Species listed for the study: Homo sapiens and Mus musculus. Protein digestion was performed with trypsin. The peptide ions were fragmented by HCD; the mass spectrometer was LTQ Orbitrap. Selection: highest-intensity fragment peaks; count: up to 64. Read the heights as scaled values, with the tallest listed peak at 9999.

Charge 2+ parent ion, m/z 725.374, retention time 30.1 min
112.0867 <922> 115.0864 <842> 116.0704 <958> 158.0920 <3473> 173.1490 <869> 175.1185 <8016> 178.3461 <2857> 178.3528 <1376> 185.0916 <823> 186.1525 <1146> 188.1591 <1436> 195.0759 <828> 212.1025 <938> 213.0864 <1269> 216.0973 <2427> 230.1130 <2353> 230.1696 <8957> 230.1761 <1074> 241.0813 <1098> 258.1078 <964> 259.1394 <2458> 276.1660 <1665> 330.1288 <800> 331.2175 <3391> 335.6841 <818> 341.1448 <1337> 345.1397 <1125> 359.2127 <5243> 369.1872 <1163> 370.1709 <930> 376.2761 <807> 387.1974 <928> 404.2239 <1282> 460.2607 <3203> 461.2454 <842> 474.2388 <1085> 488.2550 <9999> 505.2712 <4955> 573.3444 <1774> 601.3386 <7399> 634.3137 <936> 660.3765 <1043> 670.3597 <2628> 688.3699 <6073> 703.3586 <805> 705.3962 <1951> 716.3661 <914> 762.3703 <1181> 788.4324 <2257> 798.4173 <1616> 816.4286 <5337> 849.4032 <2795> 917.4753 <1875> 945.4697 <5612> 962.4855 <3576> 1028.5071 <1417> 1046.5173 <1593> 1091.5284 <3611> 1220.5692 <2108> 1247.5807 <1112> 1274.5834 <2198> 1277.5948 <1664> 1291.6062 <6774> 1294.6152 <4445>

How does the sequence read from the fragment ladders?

The neutral mass of the precursor (m/z 725.374, 2+) is 1448.733 Da.

The y series is read from the C-terminus and starts from water plus a proton (19.018):
y1 175.1185: +156.1007 = R
y2 276.1660: +101.0475 = T
y3 404.2239: +128.0579 = Q
y4 505.2712: +101.0473 = T
y5 634.3137: +129.0425 = E
y6 762.3703: +128.0566 = Q
y7 849.4032: +87.0329 = S
y8 962.4855: +113.0823 = L/I
y9 1091.5284: +129.0429 = E
Spacing between the final y ion and MH+: 358.21 = E with the terminal +229.16

The b ladder begins at 1.007 (a proton) and is read from the N-terminus:
b1 359.2127: +358.2054 = E with the terminal +229.16
b2 488.2550: +129.0423 = E
b3 601.3386: +113.0836 = L/I
b4 688.3699: +87.0313 = S
b5 816.4286: +128.0587 = Q
b6 945.4697: +129.0411 = E
b7 1046.5173: +101.0476 = T
Delta (MH+ - H2O - last b): 385.21 = an unread stretch

Assigned peptide [TMT6plex]-EELSQETQTR, theoretical mass 1448.731 Da. The ladders do not distinguish L from I.

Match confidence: firm
Annotated peaks:
- 175.1185: y1
- 276.1660: y2
- 404.2239: y3
- 505.2712: y4
- 634.3137: y5
- 762.3703: y6
- 849.4032: y7
- 962.4855: y8
- 1091.5284: y9
- 359.2127: b1
- 488.2550: b2
- 601.3386: b3
- 688.3699: b4
- 816.4286: b5
- 945.4697: b6
- 1046.5173: b7
- 158.0920: y1-17
- 259.1394: y2-17
- 387.1974: y3-17
- 670.3597: b4-18
- 798.4173: b5-18
- 1028.5071: b7-18
- 331.2175: a1
- 460.2607: a2
- 573.3444: a3
- 660.3765: a4
- 788.4324: a5
- 917.4753: a6
- 716.3661: precursor-18^2
- 212.1025: TQ-18 internal
- 216.0973: SQ internal
- 230.1130: TQ internal
- 258.1078: QE internal
- 345.1397: SQE internal
- 112.0867: imm. R-17
- 230.1696: whole tag